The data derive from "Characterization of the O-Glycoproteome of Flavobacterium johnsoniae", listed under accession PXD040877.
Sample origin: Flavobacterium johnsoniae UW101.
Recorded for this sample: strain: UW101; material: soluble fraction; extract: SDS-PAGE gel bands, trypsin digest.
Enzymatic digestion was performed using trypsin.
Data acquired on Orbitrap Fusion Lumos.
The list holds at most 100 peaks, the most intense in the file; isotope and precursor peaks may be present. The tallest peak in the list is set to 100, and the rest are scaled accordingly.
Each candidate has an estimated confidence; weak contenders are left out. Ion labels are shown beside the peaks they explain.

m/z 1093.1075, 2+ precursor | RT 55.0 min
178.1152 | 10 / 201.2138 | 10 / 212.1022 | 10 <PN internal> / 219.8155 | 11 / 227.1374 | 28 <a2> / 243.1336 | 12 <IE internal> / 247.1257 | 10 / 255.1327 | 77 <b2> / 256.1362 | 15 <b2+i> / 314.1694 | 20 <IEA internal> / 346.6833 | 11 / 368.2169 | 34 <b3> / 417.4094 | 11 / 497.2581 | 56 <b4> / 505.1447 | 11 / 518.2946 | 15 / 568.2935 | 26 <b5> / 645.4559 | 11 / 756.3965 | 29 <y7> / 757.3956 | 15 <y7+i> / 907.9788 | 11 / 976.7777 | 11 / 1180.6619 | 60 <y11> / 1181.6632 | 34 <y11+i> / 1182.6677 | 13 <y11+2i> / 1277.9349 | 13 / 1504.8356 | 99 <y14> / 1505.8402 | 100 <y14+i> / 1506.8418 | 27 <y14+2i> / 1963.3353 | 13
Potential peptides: {"(+26.02)-DLIEAIPNLPITLPANELGR": "very low"}
Neutral mass: 2184.200 Da